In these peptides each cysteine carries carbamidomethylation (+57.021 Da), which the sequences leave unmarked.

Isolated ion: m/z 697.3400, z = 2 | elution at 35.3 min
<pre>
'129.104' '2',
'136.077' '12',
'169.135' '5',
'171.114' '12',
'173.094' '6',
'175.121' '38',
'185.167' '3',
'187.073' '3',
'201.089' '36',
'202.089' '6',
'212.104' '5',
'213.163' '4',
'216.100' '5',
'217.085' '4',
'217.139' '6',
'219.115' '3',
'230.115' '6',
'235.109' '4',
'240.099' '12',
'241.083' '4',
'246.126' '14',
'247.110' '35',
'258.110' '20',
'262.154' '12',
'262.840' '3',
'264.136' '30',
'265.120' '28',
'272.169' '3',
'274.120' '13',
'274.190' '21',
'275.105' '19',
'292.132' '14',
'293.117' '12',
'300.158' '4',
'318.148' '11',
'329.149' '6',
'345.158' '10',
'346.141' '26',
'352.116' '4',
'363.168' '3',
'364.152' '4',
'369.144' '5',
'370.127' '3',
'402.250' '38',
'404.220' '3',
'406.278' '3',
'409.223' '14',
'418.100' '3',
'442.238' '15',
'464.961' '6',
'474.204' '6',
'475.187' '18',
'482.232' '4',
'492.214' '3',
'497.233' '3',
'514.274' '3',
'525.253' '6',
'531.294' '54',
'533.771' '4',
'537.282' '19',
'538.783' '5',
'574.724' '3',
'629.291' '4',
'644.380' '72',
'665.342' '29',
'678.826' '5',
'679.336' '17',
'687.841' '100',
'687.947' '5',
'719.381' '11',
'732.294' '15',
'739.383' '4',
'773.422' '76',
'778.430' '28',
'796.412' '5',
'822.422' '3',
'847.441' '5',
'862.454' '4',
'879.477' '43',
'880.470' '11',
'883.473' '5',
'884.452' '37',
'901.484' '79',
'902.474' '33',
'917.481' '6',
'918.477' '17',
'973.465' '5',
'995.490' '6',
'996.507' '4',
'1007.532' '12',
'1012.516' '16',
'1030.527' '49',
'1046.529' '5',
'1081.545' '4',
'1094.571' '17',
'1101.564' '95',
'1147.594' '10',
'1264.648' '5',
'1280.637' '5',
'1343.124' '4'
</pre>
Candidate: QYAEQELEQVR with an M+1 precursor, probability 90%
Molecular formula: C59H93N17O22 | Share of listed intensity explained: 63% | Backbone bonds with an ion: 9 of 10 | Species: Homo sapiens | Measured neutral mass: 1392.665 Da (M+1 peak) | Stretches of unproven order: Q1-Y2
Fragment assignments: 687.841 is p-H2O 2+, 1101.564 is y9, 901.484 is y7, 773.422 is y6, 644.380 is y5, 531.294 is y4, 1030.527 is y8, 402.250 is y3, 175.121 is y1, 884.452 is y7-NH3, 201.089 is int(AE), 264.136 is a2, 346.141 is b3-NH3, 274.190 is y2, 258.110 is int(EQ), 275.105 is b2-NH3, 475.187 is b4-NH3, 1012.516 is y8-H2O, 732.294 is b6-NH3, 442.238 is y7-H2O 2+, 292.132 is b2, 274.120 is b2-H2O, 240.099 is int(EQ-H2O), 136.077 is Imm-Y, 345.158 is b3-H2O, 474.204 is b4-H2O, 329.149 is int(AEQ), 230.115 is int(EQ-CO), 173.094 is int(AE-CO), 883.473 is y7-H2O, 364.152 is int(YAE), 235.109 is int(YA), 492.214 is b4, 363.168 is b3

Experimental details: The sample was sourced from Homo sapiens. The sample was digested using trypsin. Fragmentation = HCD.